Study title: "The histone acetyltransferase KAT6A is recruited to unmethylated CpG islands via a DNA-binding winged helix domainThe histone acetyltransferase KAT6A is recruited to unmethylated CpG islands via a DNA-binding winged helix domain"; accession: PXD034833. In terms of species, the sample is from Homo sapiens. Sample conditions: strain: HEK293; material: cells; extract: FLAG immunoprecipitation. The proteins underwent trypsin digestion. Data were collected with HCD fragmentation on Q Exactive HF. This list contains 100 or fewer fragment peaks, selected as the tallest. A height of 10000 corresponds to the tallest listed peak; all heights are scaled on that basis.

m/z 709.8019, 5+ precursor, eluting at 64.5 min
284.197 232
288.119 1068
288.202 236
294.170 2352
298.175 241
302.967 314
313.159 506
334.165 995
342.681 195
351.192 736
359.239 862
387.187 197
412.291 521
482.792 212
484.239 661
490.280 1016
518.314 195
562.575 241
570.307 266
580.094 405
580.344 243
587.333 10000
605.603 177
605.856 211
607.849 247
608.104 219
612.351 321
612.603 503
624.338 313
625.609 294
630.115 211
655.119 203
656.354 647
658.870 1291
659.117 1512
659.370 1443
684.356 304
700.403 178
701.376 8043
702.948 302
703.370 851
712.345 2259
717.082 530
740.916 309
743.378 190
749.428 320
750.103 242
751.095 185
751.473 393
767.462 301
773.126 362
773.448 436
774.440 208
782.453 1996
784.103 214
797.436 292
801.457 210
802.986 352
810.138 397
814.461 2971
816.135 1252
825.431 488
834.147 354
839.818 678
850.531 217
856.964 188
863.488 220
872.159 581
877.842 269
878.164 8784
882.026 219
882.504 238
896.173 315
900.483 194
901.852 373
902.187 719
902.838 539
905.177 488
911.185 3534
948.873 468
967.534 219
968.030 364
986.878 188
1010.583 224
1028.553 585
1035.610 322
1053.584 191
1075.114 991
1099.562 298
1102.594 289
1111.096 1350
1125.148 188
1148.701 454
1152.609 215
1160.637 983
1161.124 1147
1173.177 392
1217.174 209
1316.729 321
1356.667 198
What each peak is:
284.197  b3
288.119  int(TAD)
288.202  y2
294.170  y5^2
298.175  int(PVT)
342.681  y6-17^2
351.192  y6^2
359.239  y3
387.187  int(KEE)
412.291  b4
482.792  b9^2
484.239  int(KEEP)
490.280  y4
518.314  b10^2
570.307  y5-17
587.333  y5
624.338  int(PLEVNA)
684.356  y6-17
701.376  y6
702.948  b13^2
717.082  b20^3
749.428  b21^3
751.473  b7
767.462  b14^2
782.453  b22^3
797.436  y7-17
802.986  b15^2
814.461  y7
816.135  b23^3
839.818  b24^3
850.531  b8
878.164  b25^3
882.026  b17^2
911.185  b26^3
948.873  b27^3
986.878  b28^3
1010.583  b19^2
1028.553  y9
1035.610  b10
1075.114  b20^2
1148.701  b11
1173.177  b22^2
1316.729  b25^2
Proposed sequence: LGLKPLEVNAIKKEAGTKEEPVTADVINPMALR (99%)
PTMs: none
Molecular formula: C157H270N42O48S
Calculated mass: 3543.9698 Da
Source protein: U4/U6.U5 tri-snRNP-associated protein 1 (SART1, O43290)
Position in protein: 130-162
Protein's organism: Homo sapiens
Precursor neutral mass: 3543.973 Da
Stretches of unproven order: L1-L3, P5-E7, G16-T17, K18-E19, L32-R33